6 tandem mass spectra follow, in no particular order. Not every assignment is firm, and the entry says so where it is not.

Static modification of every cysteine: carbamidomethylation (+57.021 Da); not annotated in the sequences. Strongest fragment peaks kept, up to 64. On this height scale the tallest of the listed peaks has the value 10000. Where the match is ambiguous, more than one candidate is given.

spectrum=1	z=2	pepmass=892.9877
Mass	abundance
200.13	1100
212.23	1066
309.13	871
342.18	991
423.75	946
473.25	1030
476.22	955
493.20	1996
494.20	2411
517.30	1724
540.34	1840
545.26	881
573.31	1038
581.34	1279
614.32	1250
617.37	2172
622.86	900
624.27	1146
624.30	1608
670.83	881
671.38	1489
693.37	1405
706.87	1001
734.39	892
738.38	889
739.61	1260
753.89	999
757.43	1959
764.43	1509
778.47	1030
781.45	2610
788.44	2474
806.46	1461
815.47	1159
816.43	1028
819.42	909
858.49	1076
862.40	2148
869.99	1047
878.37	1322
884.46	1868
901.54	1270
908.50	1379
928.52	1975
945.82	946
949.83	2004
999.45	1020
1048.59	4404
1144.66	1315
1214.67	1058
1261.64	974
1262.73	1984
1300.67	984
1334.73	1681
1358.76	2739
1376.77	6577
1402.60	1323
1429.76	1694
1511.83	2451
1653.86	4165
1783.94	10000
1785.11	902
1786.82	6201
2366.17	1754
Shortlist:
1) NLKPPTHLFLTNYNL 0.99
Error: -0.7 ppm; Bond coverage: 8 of 14; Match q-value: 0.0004; From protein: Serine (or cysteine) peptidase inhibitor, clade A (alpha-1 antiproteinase, antitrypsin), member 16 (Serpina16, D3Z660); Specificity: one end was not made by the enzyme
Peak annotations:
b10 2+	581.34
b11-H2O 2+	622.86
y5	624.30
int(PPTHLF)	693.37
y12-NH3 2+	706.87
b7	788.44
y7	884.46
b8	901.54
b9	1048.59
b10-NH3	1144.66
b11	1262.73
b12-H2O	1358.76
b12	1376.77
y12	1429.76
b14	1653.86

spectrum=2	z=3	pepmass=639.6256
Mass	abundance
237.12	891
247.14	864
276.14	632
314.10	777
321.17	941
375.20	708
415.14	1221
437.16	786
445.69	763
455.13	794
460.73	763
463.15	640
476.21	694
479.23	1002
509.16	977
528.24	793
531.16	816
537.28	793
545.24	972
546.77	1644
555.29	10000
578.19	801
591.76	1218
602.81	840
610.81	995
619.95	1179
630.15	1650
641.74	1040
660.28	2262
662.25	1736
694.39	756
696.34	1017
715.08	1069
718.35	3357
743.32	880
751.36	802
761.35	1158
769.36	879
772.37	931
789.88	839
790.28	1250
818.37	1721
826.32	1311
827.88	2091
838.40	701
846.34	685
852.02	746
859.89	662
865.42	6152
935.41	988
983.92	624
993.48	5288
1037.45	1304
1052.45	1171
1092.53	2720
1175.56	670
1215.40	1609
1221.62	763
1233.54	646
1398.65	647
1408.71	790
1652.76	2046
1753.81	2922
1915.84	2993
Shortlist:
1) YTN[Deamidated]ESTQVQFYPHSSK 0.90
Error: -2.0 ppm; Bond coverage: 11 of 15; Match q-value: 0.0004; From protein: Tektin-4 (Tekt4, Q149S1)
Peak annotations:
a2	237.12
y3	321.17
y5-H2O	537.28
y9 2+	546.77
y5	555.29
y10 2+	610.81
y12-NH3 2+	696.34
y6	718.35
y13 2+	769.36
y14-NH3 2+	818.37
y7	865.42
y8	993.48
b9	1052.45
y9	1092.53
y12	1408.71
y14	1652.76
y15	1753.81

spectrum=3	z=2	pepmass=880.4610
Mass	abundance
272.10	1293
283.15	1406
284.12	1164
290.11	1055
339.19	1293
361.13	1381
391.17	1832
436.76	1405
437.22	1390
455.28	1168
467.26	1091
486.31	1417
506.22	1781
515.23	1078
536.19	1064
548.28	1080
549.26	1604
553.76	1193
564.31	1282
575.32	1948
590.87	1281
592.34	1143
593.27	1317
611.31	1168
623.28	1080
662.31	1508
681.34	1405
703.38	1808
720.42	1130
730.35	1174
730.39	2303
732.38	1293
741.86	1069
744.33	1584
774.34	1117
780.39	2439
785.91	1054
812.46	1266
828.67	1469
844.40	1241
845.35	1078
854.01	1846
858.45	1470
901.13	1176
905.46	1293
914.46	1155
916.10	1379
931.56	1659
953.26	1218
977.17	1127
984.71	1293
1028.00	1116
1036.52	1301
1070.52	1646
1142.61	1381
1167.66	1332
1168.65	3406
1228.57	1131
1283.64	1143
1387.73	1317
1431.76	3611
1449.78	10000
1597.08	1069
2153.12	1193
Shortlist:
1) YFPGQPLVQNFLHSI 0.75
2) anything else 0.25
Peak annotations:
a2	283.15
y10-H2O 2+	575.32
b5	593.27
y6	730.39
y7	858.45
y10	1167.66
y13-H2O	1431.76
y13	1449.78

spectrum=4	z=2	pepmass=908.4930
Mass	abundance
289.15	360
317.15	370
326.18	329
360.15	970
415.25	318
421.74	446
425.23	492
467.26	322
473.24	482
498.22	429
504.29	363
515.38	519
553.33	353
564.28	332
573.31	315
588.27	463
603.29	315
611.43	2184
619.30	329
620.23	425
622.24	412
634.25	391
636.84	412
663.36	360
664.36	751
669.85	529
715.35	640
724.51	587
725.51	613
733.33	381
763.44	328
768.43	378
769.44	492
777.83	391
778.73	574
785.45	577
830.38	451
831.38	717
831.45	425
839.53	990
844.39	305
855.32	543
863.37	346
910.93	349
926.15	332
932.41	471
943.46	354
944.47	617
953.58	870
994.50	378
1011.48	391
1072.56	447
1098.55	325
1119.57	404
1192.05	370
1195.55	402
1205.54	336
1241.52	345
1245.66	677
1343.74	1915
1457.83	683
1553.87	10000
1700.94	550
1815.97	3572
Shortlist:
1) DFPLVD[Dehydrated]GHNDLPLLLR 0.75
2) anything else 0.25
Peak annotations:
b3	360.15
b4	473.24
y5	611.43
y12-H2O 2+	663.36
y6	724.51
y14-H2O 2+	768.43
y7	839.53
y8	953.58
b11	1205.54
y12	1343.74
y14	1553.87
y15	1700.94
p	1815.97

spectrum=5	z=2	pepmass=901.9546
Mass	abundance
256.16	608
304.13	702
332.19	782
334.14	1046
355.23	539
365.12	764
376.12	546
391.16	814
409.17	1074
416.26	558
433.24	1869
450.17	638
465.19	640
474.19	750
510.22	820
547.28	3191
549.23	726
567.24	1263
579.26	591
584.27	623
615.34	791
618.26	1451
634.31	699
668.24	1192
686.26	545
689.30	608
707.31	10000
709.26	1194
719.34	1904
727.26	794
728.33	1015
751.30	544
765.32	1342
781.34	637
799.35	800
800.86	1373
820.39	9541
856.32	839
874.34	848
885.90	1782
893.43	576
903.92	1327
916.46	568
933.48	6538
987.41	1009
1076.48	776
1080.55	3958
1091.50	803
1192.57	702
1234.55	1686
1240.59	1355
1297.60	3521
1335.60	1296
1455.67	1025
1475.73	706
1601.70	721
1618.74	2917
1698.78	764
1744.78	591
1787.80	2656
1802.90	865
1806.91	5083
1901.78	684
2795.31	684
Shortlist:
1) AIAVLTSGGDAQGMN[Deamidated]AAVR 0.80
2) anything else 0.20
Peak annotations:
b3	256.16
b4	355.23
y4	416.26
y7	719.34
p-NH3 2+	893.43
y13	1234.55
y14	1335.60
y17	1618.74

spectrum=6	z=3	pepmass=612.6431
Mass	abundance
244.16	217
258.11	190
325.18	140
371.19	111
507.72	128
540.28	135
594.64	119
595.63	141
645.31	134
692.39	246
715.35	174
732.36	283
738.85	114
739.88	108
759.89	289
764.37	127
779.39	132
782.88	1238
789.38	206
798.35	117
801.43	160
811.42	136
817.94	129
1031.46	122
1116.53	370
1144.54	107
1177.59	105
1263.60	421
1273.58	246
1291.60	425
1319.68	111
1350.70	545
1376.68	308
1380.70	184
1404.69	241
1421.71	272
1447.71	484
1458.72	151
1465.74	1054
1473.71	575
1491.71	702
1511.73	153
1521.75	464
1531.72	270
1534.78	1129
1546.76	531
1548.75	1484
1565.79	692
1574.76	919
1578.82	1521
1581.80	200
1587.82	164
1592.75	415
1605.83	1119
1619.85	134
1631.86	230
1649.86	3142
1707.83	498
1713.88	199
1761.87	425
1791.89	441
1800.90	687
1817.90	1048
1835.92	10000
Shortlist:
1) GEALDLLHGSLFLSTPK with a calcium ion in place of two protons (+37.947 Da); the site is not settled 0.90
From protein: L-lactate dehydrogenase C chain (Ldhc, P00342)
Peak annotations:
y2	244.16
b3	258.11
b4	371.19
y6	692.39
b10	1031.46
a11	1116.53
b11	1144.54
a12	1263.60
b12-H2O	1273.58
b12	1291.60
a13	1376.68
b13	1404.69
y13-H2O	1447.71
y13	1465.74
b14-H2O	1473.71
b14	1491.71
b15-H2O	1574.76
y14	1578.82
b15	1592.75
y15-H2O	1631.86
y15	1649.86
y16-NH3	1761.87
p	1835.92

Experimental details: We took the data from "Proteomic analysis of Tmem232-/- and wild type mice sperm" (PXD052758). Sample origin: Mus musculus. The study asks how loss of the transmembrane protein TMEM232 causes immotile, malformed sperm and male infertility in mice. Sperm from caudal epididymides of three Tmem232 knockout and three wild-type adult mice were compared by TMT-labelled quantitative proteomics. Digestion of the proteins employed trypsin. The instrument in this experiment was timsTOF Pro. Multiply charged fragments may be listed at their singly charged m/z, since the data were charge-deconvoluted.